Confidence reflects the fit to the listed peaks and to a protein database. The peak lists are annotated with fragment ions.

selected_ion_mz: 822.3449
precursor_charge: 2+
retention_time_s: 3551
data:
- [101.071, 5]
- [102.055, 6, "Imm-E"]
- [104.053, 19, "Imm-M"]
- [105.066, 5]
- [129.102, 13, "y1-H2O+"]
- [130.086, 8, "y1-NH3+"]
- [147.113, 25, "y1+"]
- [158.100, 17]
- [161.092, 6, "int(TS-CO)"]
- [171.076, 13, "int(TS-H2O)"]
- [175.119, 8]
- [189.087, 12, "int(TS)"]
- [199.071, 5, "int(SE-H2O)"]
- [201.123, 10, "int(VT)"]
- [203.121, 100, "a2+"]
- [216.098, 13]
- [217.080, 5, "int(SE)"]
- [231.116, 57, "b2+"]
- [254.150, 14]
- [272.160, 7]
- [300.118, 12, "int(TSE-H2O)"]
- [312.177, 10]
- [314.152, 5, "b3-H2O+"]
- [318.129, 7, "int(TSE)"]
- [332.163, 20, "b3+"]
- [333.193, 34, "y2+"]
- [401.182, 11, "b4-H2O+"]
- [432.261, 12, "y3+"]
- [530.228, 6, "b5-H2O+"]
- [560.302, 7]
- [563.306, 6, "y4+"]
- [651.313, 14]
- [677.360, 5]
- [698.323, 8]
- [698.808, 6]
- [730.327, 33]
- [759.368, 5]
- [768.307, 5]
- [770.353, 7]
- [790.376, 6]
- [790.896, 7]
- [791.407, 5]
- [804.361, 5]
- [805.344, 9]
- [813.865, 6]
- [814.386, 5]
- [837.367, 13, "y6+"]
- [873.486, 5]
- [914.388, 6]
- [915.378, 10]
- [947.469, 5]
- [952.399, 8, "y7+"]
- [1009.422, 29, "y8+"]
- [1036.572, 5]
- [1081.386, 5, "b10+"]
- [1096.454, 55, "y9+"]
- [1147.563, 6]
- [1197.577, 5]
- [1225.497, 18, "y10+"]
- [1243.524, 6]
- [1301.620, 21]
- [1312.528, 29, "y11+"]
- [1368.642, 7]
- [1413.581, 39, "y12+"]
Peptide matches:
* MVTSESGDC[Carbamidomethyl]NMVWK, 99%
Modified residues: carbamidomethylation on C9
Elemental formula: C67H106N18O24S3
Calculated monoisotopic mass: 1642.6789 Da
Precursor error: -2.3 ppm
Explained intensity: 67%
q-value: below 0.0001
Observed mass: 1642.675 Da
Order taken from the database: M1-V2, C9-N10

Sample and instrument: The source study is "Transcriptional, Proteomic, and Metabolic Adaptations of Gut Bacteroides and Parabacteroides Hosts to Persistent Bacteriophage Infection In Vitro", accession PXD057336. Proteolysis: trypsin. Instrument: Orbitrap Exploris 480, HCD.